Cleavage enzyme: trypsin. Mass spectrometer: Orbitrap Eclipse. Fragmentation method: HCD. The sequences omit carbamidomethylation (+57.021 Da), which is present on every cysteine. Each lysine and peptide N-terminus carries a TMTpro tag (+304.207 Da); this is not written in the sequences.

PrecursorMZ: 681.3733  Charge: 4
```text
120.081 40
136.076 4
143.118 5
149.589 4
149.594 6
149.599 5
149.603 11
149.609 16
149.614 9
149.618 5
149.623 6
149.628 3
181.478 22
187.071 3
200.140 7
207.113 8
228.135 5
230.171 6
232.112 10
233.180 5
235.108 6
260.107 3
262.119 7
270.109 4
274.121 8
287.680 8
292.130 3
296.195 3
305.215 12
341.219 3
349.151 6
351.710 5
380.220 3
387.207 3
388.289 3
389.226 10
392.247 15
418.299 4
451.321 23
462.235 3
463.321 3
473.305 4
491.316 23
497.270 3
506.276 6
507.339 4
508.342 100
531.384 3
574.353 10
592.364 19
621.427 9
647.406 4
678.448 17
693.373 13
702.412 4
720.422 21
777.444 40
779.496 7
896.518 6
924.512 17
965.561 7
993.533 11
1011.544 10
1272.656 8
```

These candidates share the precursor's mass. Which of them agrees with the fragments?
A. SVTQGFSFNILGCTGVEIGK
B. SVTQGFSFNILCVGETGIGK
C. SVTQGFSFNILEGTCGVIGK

B

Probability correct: 99%
What each peak is: 508.342: y2, 777.444: b5, 120.081: immonium F, 491.316: b2, 451.321: y1, 720.422: b4, 592.364: b3, 678.448: y4, 924.512: b6, 392.247: b1, 305.215: whole tag, 993.533: b7-H2O, 232.112: internal-CV-CO, 574.353: b3-H2O, 1011.544: b7, 621.427: y3, 274.121: internal-LC, 207.113: internal-FS-CO, 1272.656: b9, 779.496: y5, 965.561: y7, 262.119: internal-FN, 200.140: internal-NI-CO, 235.108: internal-FS, 349.151: internal-SFN, 896.518: a6, 228.135: internal-NI, 473.305: b2-H2O, 702.412: b4-H2O, 187.071: internal-GE, 463.321: a2, 462.235: internal-SFNI, 341.219: internal-NIL, 260.107: internal-CV, 292.130: internal-GFS, 387.207: internal-ILC